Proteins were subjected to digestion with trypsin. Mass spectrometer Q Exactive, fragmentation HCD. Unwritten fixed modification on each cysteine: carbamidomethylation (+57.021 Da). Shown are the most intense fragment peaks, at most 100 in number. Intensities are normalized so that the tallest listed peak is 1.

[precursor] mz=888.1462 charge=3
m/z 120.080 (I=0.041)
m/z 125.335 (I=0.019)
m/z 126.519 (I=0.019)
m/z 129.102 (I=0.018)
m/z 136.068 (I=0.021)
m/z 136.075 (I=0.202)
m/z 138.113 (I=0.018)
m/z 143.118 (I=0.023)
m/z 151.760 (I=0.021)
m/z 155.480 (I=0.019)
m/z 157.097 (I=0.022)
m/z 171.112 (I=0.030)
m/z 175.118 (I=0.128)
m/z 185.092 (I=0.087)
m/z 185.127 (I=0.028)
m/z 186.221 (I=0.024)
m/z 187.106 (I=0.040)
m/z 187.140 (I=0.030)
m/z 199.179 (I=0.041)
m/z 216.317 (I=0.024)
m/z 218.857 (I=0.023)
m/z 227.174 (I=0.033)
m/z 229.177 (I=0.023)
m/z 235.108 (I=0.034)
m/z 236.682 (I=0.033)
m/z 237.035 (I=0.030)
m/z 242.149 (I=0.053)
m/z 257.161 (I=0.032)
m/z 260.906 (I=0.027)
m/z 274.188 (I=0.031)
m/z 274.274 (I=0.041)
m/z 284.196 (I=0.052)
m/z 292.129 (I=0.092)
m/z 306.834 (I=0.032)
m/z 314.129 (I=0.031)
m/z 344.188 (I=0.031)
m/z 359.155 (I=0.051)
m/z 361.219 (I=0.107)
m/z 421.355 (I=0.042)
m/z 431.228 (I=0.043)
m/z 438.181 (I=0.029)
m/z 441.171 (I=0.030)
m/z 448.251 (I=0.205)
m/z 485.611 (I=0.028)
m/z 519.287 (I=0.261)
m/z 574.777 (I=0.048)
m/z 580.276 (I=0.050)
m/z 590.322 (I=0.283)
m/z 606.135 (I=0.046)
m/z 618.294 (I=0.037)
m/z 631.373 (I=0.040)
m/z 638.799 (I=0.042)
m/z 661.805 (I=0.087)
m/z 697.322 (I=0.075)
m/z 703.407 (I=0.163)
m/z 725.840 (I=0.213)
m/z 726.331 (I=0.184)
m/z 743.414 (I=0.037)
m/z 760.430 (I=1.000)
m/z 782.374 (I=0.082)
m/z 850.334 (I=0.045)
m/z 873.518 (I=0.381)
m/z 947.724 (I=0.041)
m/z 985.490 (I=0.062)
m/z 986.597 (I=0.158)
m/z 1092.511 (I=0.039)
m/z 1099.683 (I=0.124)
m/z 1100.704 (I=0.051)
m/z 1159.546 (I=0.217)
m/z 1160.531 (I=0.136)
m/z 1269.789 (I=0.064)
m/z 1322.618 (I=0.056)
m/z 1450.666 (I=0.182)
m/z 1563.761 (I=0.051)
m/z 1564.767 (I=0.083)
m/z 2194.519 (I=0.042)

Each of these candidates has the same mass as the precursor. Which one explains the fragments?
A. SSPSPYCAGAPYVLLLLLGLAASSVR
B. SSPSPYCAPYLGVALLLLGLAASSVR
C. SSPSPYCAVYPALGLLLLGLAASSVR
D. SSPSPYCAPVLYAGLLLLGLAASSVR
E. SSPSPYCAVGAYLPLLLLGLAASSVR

Choose D, SSPSPYCAPVLYAGLLLLGLAASSVR.

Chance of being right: 0.99
Assignments:
  136.08 immonium Y
  143.12 int. GL-CO
  157.10 int. SP-CO
  171.11 int. GL
  175.12 y_1
  185.09 int. SP
  185.13 int. LA
  187.11 int. SV
  199.18 int. LL-CO
  227.17 int. LL
  235.11 int. YA
  242.15 int. AGL
  257.16 y_2-NH3
  274.19 y_2
  284.20 int. GLL
  292.13 int. YAG
  344.19 y_3-NH3
  359.16 b_4
  361.22 y_3
  431.23 y_4-NH3
  448.25 y_4
  519.29 y_5
  590.32 y_6
  703.41 y_7
  760.43 y_8
  850.33 b_8
  873.52 y_9
  986.60 y_10
  1099.68 y_11
  1159.55 b_11
  1269.79 y_13
  1322.62 b_12
  1450.67 b_14
  1563.76 b_15
  1564.77 b_15 iso1